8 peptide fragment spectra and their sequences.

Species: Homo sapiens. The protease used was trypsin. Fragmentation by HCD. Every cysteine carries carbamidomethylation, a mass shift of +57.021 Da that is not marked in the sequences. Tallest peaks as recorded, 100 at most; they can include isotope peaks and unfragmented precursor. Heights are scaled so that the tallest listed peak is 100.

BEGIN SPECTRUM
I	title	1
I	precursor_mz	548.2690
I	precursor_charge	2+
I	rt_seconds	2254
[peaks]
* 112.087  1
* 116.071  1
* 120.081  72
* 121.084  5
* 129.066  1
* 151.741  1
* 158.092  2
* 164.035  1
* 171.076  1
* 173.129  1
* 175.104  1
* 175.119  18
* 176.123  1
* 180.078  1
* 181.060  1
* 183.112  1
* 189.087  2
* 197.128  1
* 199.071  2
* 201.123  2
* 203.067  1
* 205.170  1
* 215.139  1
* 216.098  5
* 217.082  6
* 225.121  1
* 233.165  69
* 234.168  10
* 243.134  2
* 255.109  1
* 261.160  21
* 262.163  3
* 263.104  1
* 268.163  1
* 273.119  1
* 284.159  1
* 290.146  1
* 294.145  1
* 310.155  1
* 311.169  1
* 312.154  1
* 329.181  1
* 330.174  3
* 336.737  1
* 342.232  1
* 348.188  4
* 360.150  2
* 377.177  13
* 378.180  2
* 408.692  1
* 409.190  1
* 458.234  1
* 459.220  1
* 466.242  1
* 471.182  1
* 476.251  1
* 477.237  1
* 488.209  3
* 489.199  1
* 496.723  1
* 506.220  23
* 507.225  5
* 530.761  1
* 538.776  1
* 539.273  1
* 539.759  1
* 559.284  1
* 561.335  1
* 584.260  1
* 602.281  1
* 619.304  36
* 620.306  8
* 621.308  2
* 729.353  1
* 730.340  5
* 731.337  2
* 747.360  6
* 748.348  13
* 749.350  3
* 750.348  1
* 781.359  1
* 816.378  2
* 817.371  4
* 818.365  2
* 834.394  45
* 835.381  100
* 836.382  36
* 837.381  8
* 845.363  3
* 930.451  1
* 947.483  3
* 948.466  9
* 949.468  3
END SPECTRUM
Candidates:
1) FLSQ[Deamidated]IESDR - 98%
PTMs: deamidation on Q4; Chemical formula: C47H74N12O18; Calculated mass: 1094.5244 Da; Matched intensity: 85%
Identified fragments: 112.087 -> immonium R-17, 120.081 -> immonium F, 121.084 -> immonium F+i, 158.092 -> y1-17, 173.129 -> LS-28 internal, 175.119 -> y1, 176.123 -> y1+i, 183.112 -> LS-18 internal, 189.087 -> SQ[Deamidated]-28 internal, 199.071 -> SQ[Deamidated]-18 internal, 201.123 -> LS internal, 203.067 -> SD internal, 215.139 -> Q[Deamidated]I-28 internal, 217.082 -> SQ[Deamidated] internal, 233.165 -> a2, 234.168 -> a2+i, 243.134 -> Q[Deamidated]I internal, 261.160 -> b2, 262.163 -> b2+i, 273.119 -> y2-17, 290.146 -> y2, 310.155 -> y5(2+), 348.188 -> b3, 360.150 -> y3-17, 377.177 -> y3, 378.180 -> y3+i, 409.190 -> y7-18(2+), 459.220 -> b4-18, 477.237 -> b4, 488.209 -> y4-18, 489.199 -> y4-17, 506.220 -> y4, 507.225 -> y4+i, 539.759 -> prec-17(2+), 602.281 -> y5-17, 619.304 -> y5, 620.306 -> y5+i, 621.308 -> y5+2i, 730.340 -> y6-18, 731.337 -> y6-18+i, 748.348 -> y6, 749.350 -> y6+i, 750.348 -> y6+2i, 817.371 -> y7-18, 835.381 -> y7, 836.382 -> y7+i, 837.381 -> y7+2i, 930.451 -> y8-18, 948.466 -> y8, 949.468 -> y8+i

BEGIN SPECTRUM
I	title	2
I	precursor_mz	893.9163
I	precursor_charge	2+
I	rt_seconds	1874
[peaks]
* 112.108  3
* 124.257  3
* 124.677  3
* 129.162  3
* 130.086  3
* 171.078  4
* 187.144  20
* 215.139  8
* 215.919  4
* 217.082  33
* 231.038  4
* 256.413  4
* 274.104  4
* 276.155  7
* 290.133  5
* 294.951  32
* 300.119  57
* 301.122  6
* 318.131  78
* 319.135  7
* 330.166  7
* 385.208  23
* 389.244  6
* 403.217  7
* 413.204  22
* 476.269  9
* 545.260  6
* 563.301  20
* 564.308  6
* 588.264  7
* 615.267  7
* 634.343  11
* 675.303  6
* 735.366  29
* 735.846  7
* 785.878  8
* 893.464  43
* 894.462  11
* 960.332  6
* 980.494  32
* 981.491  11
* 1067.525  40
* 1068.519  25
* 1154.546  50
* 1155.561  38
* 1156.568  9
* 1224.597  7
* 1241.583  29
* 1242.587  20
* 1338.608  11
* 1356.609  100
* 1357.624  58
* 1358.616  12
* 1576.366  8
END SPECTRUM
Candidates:
1) TDTLN[Deamidated]SSSSGTTASSLEK - 99%
PTMs: deamidation on N5; Chemical formula: C70H119N19O35; Calculated mass: 1785.8116 Da; Matched intensity: 75%
Identified fragments: 130.086 -> y1-17, 187.144 -> TL-28 internal, 215.139 -> TL internal, 217.082 -> b2, 276.155 -> y2, 290.133 -> a3, 300.119 -> b3-18, 301.122 -> b3-18+i, 318.131 -> b3, 319.135 -> b3+i, 330.166 -> DTL internal, 389.244 -> y3, 413.204 -> b4-18, 476.269 -> y4, 563.301 -> y5, 564.308 -> y5+i, 615.267 -> b6-18, 634.343 -> y6, 735.366 -> y15(2+), 785.878 -> y16(2+), 980.494 -> y10, 981.491 -> y10+i, 1067.525 -> y11, 1068.519 -> y11+i, 1154.546 -> y12, 1241.583 -> y13, 1242.587 -> y13+i, 1338.608 -> y14-18, 1356.609 -> y14, 1357.624 -> y14+i, 1358.616 -> y14+2i

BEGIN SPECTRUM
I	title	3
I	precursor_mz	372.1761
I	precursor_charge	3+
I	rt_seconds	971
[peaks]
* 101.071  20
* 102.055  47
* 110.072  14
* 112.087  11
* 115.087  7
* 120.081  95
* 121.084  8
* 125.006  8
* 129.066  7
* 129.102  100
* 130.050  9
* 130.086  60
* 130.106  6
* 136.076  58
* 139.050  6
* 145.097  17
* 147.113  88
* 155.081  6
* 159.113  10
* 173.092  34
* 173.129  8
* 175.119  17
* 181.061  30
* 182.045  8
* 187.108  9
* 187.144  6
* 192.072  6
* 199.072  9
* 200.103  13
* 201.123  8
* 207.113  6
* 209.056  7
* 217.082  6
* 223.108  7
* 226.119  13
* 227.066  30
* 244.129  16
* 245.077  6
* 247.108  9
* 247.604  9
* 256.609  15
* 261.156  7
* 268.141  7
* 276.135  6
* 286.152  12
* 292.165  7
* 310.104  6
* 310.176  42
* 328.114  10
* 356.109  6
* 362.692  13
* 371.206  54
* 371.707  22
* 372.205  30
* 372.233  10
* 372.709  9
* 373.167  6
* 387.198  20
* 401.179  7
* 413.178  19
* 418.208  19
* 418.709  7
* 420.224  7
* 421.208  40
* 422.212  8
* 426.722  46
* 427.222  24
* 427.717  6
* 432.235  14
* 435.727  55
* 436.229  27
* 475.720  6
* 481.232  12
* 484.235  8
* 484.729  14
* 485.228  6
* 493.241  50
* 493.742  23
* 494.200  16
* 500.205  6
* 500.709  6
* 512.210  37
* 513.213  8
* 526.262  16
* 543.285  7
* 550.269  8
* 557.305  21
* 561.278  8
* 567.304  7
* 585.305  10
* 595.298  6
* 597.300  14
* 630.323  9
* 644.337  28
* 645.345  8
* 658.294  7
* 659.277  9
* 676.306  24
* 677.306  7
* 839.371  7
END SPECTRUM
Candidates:
1) EN[Deamidated]ERFQYK - 99%
PTMs: deamidation on N2; Chemical formula: C49H71N13O17; Calculated mass: 1113.5091 Da; Matched intensity: 59%
Identified fragments: 101.071 -> immonium Q, 102.055 -> a1, 112.087 -> immonium R-17, 120.081 -> immonium F, 121.084 -> immonium F+i, 129.102 -> y1-18, 130.086 -> y1-17, 130.106 -> y1-18+i, 136.076 -> immonium Y, 147.113 -> y1, 217.082 -> a2, 227.066 -> b2-18, 245.077 -> b2, 256.609 -> b4-18(2+), 268.141 -> ER-18 internal, 276.135 -> FQ internal, 286.152 -> ER internal, 292.165 -> y2-18, 310.176 -> y2, 356.109 -> b3-18, 362.692 -> y5-17(2+), 401.179 -> N[Deamidated]ER internal, 420.224 -> y3-18, 421.208 -> y3-17, 422.212 -> y3-17+i, 426.722 -> y6-18(2+), 427.222 -> y6-18(2+)+i, 432.235 -> RFQ internal, 435.727 -> y6(2+), 436.229 -> y6(2+)+i, 484.235 -> y7-18(2+), 484.729 -> y7-17(2+), 485.228 -> y7-17(2+)+i, 493.241 -> y7(2+), 493.742 -> y7(2+)+i, 512.210 -> b4-18, 513.213 -> b4-18+i, 561.278 -> ERFQ internal, 585.305 -> y4, 595.298 -> RFQY internal, 659.277 -> b5-18

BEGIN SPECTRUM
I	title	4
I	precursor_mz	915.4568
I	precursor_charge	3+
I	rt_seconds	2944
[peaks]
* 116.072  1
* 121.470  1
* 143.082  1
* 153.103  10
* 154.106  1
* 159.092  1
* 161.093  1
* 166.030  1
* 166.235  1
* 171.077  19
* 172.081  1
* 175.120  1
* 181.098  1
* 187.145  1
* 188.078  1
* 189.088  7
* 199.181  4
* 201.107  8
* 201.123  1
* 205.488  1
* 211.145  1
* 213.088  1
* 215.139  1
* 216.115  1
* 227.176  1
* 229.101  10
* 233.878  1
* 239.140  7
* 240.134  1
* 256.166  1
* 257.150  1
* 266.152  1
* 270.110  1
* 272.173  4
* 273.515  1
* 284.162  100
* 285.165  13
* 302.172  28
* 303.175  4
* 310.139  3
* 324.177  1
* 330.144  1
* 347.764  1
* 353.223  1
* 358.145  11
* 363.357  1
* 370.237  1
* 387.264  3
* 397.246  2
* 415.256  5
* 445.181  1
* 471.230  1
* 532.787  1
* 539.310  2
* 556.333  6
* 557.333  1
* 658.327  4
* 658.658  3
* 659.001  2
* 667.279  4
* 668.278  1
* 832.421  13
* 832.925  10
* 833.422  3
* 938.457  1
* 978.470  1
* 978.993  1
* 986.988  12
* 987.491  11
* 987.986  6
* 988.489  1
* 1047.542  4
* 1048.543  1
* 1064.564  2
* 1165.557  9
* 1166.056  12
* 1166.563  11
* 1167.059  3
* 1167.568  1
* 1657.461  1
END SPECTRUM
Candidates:
1) STLLPMEPPDGWEINPGGPAEQRPR - 90%
PTMs: none; Chemical formula: C120H186N34O38S; Calculated mass: 2743.3388 Da; Matched intensity: 87%
Identified fragments: 159.092 -> immonium W, 161.093 -> a2, 171.077 -> b2-18, 172.081 -> b2-18+i, 175.120 -> y1, 187.145 -> TL-28 internal, 189.088 -> b2, 199.181 -> LL-28 internal, 201.107 -> PM-28 internal, 211.145 -> LP internal, 213.088 -> PD internal, 215.139 -> TL internal, 227.176 -> LL internal, 229.101 -> PM internal, 270.110 -> PDG internal, 272.173 -> y2, 284.162 -> b3-18, 285.165 -> b3-18+i, 302.172 -> b3, 303.175 -> b3+i, 310.139 -> PPD internal, 358.145 -> PME internal, 387.264 -> a4, 397.246 -> b4-18, 415.256 -> b4, 471.230 -> LPME internal, 532.787 -> y10(2+), 539.310 -> y4-17, 556.333 -> y4, 557.333 -> y4+i, 667.279 -> PMEPPD internal, 668.278 -> PMEPPD internal+i, 832.421 -> y15(2+), 832.925 -> y15(2+)+i, 833.422 -> y15(2+)+2i, 938.457 -> y17(2+), 978.470 -> y18-17(2+), 986.988 -> y18(2+), 987.491 -> y18(2+)+i, 987.986 -> y18(2+)+2i, 988.489 -> y18(2+)+3i, 1047.542 -> y10-17, 1048.543 -> y10-17+i, 1064.564 -> y10, 1165.557 -> y21(2+), 1166.056 -> y21(2+)+i, 1166.563 -> y21(2+)+2i, 1167.059 -> y21(2+)+3i

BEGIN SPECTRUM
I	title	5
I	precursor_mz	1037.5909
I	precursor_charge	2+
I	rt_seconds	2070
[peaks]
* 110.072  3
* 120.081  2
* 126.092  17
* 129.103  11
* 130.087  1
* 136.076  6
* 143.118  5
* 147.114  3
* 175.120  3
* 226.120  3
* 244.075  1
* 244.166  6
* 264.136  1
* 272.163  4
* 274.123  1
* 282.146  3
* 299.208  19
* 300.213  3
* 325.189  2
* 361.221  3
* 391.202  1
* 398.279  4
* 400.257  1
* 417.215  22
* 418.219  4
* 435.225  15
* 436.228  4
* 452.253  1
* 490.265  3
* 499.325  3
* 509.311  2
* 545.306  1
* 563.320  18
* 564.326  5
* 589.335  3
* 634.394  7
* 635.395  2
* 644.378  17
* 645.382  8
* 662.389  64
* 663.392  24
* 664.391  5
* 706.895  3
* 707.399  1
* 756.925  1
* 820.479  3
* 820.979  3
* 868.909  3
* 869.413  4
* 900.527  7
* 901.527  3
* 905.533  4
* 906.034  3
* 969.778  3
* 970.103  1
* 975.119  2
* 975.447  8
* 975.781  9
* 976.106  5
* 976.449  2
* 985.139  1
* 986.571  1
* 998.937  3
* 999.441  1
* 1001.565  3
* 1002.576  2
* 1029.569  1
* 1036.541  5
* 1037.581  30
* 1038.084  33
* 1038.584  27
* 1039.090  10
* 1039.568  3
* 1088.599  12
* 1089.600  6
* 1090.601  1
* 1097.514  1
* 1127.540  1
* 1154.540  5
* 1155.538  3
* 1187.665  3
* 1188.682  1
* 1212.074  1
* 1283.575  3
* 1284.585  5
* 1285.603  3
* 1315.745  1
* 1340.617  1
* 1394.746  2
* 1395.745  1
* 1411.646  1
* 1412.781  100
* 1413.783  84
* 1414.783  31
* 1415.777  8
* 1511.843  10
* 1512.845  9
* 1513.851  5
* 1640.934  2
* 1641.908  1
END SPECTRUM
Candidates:
1) [Acetyl]-YTKKVPQVSTPTLVEVSR - 99%
PTMs: acetylation on the N-terminus; Chemical formula: C93H156N24O29; Calculated mass: 2073.1470 Da; Matched intensity: 77%
Identified fragments: 136.076 -> immonium Y, 175.120 -> y1, 226.120 -> PQ internal, 325.189 -> VPQ internal, 361.221 -> y3, 417.215 -> b3-18, 418.219 -> b3-18+i, 435.225 -> b3, 436.228 -> b3+i, 490.265 -> y4, 545.306 -> b4-18, 563.320 -> b4, 564.326 -> b4+i, 589.335 -> y5, 634.394 -> a5, 635.395 -> a5+i, 644.378 -> b5-18, 645.382 -> b5-18+i, 662.389 -> b5, 663.392 -> b5+i, 664.391 -> b5+2i, 706.895 -> y13(2+), 707.399 -> y13(2+)+i, 820.479 -> y15(2+), 820.979 -> y15(2+)+i, 900.527 -> y8, 901.527 -> y8+i, 986.571 -> b8, 1001.565 -> y9, 1002.576 -> y9+i, 1037.581 -> prec(2+), 1038.084 -> prec(2+)+i, 1038.584 -> prec(2+)+2i, 1039.090 -> prec(2+)+3i, 1088.599 -> y10, 1089.600 -> y10+i, 1090.601 -> y10+2i, 1187.665 -> y11, 1412.781 -> y13, 1413.783 -> y13+i, 1414.783 -> y13+2i, 1415.777 -> y13+3i, 1511.843 -> y14, 1512.845 -> y14+i, 1513.851 -> y14+2i

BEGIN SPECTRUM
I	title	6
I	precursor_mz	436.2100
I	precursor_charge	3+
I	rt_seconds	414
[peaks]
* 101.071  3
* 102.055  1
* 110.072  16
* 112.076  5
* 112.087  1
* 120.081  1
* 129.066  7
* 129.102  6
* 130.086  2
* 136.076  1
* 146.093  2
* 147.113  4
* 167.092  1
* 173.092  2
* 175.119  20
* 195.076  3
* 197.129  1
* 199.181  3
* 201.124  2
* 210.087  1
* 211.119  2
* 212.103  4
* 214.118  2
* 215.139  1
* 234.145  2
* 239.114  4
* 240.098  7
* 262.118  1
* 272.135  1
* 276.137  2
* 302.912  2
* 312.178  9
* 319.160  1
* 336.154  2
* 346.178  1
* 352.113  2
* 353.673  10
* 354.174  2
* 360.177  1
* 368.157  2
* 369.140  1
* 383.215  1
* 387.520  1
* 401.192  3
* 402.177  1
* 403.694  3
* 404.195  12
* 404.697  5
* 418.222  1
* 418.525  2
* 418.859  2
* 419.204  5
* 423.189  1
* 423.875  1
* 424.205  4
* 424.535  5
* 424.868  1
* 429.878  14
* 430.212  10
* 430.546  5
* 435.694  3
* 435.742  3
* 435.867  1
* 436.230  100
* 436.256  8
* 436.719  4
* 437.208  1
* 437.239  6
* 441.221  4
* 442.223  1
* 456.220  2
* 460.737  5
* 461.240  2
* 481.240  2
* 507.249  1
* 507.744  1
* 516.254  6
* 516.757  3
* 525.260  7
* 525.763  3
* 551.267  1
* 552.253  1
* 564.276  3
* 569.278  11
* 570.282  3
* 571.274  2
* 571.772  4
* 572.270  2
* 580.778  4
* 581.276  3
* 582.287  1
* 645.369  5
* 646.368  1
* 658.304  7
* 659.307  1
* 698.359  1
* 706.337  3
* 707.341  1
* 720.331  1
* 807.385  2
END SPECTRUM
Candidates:
1) QQELTHQEHR picked at isotope +1 - 90%
PTMs: none; Chemical formula: C53H84N20O19; Calculated mass: 1304.6222 Da; Matched intensity: 45%
Identified fragments: 101.071 -> a1, 102.055 -> immonium E, 110.072 -> immonium H, 112.087 -> immonium R-17, 175.119 -> y1, 197.129 -> LT-18 internal, 215.139 -> LT internal, 239.114 -> b2-18, 240.098 -> b2-17, 276.137 -> y4-18(2+), 312.178 -> y2, 353.673 -> y5(2+), 354.174 -> y5(2+)+i, 360.177 -> b6-18(2+), 368.157 -> b3-18, 369.140 -> b3-17, 404.195 -> y6(2+), 404.697 -> y6(2+)+i, 424.205 -> b7-18(2+), 429.878 -> prec-18(3+), 430.212 -> prec-18(3+)+i, 430.546 -> prec-18(3+)+2i, 441.221 -> y3, 442.223 -> y3+i, 460.737 -> y7(2+), 461.240 -> y7(2+)+i, 481.240 -> b4-18, 516.254 -> y8-18(2+), 516.757 -> y8-18(2+)+i, 525.260 -> y8(2+), 525.763 -> y8(2+)+i, 551.267 -> y4-18, 552.253 -> y4-17, 569.278 -> y4, 570.282 -> y4+i, 580.778 -> y9-17(2+), 581.276 -> y9-17(2+)+i, 582.287 -> b5-18, 706.337 -> y5, 707.341 -> y5+i, 720.331 -> b6-17, 807.385 -> y6

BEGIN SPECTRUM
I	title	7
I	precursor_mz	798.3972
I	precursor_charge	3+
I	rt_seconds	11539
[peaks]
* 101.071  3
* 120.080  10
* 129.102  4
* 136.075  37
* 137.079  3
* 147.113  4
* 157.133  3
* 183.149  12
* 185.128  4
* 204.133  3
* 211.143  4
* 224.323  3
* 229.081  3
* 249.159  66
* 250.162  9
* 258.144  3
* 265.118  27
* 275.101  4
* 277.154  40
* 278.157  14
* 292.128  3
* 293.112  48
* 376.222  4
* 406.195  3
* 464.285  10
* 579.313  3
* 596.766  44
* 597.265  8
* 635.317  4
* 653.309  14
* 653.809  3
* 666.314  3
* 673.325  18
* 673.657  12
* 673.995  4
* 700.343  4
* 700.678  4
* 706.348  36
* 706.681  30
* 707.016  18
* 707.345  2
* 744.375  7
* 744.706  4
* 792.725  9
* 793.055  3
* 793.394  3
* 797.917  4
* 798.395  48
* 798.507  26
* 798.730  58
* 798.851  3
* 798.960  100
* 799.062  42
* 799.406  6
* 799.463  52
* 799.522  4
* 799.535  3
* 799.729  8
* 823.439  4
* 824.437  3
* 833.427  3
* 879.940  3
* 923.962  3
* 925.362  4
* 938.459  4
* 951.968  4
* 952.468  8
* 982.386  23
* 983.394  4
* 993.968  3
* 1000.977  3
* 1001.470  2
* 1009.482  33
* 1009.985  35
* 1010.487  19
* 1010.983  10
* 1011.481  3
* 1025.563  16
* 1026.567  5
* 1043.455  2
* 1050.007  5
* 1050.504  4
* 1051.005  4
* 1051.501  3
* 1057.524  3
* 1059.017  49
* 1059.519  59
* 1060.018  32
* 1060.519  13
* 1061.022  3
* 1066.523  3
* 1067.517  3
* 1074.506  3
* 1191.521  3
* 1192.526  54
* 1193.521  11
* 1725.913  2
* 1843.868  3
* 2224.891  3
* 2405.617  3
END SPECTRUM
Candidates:
1) YIVN[Deamidated]GSHEANKLQDMLDGFIK - 90%
2) YIVNGSHEAN[Deamidated]KLQDMLDGFIK - 5%
The fragments leave the site open.
PTMs: deamidation on N4; Chemical formula: C106H165N27O34S; Calculated mass: 2392.1733 Da; Matched intensity: 58%
Identified fragments, assuming the first: 101.071 -> immonium Q, 120.080 -> immonium F, 129.102 -> y1-18, 136.075 -> immonium Y, 137.079 -> immonium Y+i, 147.113 -> y1, 204.133 -> y3(2+), 249.159 -> a2, 250.162 -> a2+i, 277.154 -> b2, 278.157 -> b2+i, 376.222 -> b3, 464.285 -> y4, 579.313 -> y5, 673.325 -> y18(3+), 673.657 -> y18(3+)+i, 673.995 -> y18(3+)+2i, 706.348 -> y19(3+), 706.681 -> y19(3+)+i, 707.016 -> y19(3+)+2i, 707.345 -> y19(3+)+3i, 792.725 -> prec-17(3+), 793.055 -> prec-17(3+)+i, 793.394 -> prec-17(3+)+2i, 798.395 -> prec(3+), 798.730 -> prec(3+)+i, 799.062 -> prec(3+)+2i, 823.439 -> y7, 824.437 -> y7+i, 879.940 -> y15(2+), 938.459 -> y8, 951.968 -> y17(2+), 952.468 -> y17(2+)+i, 993.968 -> b18(2+), 1000.977 -> y18-17(2+), 1001.470 -> y18-17(2+)+i, 1009.482 -> y18(2+), 1009.985 -> y18(2+)+i, 1010.487 -> y18(2+)+2i, 1010.983 -> y18(2+)+3i, 1050.007 -> y19-18(2+), 1050.504 -> y19-18(2+)+i, 1051.005 -> y19-18(2+)+2i, 1051.501 -> y19-18(2+)+3i, 1059.017 -> y19(2+), 1059.519 -> y19(2+)+i, 1060.018 -> y19(2+)+2i, 1060.519 -> y19(2+)+3i, 1066.523 -> y9

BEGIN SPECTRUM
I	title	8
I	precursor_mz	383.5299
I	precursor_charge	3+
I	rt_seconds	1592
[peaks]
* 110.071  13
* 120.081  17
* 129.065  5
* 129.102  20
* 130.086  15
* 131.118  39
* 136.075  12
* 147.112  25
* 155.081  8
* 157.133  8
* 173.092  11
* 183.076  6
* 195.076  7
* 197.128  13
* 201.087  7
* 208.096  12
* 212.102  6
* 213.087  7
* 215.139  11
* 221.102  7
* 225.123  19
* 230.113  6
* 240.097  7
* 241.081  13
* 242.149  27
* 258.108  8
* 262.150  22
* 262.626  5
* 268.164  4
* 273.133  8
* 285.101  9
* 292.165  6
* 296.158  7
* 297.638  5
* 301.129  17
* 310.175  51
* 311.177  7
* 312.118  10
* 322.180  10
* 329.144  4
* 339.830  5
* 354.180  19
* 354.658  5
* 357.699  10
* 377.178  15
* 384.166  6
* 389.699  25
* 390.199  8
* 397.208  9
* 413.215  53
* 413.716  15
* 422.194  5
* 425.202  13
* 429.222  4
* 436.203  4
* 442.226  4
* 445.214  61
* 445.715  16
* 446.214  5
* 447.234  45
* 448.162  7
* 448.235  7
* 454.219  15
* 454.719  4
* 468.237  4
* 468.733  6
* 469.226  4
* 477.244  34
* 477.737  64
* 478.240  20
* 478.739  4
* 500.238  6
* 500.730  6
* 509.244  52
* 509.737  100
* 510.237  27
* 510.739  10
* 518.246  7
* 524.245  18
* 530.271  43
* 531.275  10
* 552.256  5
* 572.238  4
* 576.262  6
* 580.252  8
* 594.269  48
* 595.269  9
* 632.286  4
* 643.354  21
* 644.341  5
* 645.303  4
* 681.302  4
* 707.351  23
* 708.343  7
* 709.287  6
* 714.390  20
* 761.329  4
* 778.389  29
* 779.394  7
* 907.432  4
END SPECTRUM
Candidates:
1) LQEALM[Oxidation]HYK - 99%
PTMs: oxidation on M6; Chemical formula: C51H81N13O15S; Calculated mass: 1147.5696 Da; Matched intensity: 64%
Identified fragments: 110.071 -> immonium H, 129.102 -> y1-18, 130.086 -> y1-17, 136.075 -> immonium Y, 147.112 -> y1, 173.092 -> EA-28 internal, 183.076 -> EA-18 internal, 201.087 -> EA internal, 225.123 -> b2-17, 230.113 -> QE-28 internal, 240.097 -> QE-18 internal, 242.149 -> b2, 258.108 -> QE internal, 273.133 -> HY-28 internal, 285.101 -> M[Oxidation]H internal, 292.165 -> y2-18, 297.638 -> y4(2+), 301.129 -> HY internal, 310.175 -> y2, 311.177 -> y2+i, 322.180 -> y5-64(2+), 329.144 -> QEA internal, 354.180 -> y5(2+), 357.699 -> y6-64(2+), 389.699 -> y6(2+), 390.199 -> y6(2+)+i, 425.202 -> b4-17, 429.222 -> y3-18, 442.226 -> b4, 445.214 -> y7-18(2+), 445.715 -> y7-18(2+)+i, 446.214 -> y7-18(2+)+2i, 447.234 -> y3, 448.162 -> M[Oxidation]HY internal, 448.235 -> y3+i, 454.219 -> y7(2+), 454.719 -> y7(2+)+i, 509.244 -> y8-18(2+), 509.737 -> y8-17(2+), 510.237 -> y8-17(2+)+i, 510.739 -> y8-17(2+)+2i, 518.246 -> y8(2+), 530.271 -> y4-64, 531.275 -> y4-64+i, 576.262 -> y4-18, 594.269 -> y4, 595.269 -> y4+i, 643.354 -> y5-64, 707.351 -> y5, 714.390 -> y6-64, 778.389 -> y6, 779.394 -> y6+i, 907.432 -> y7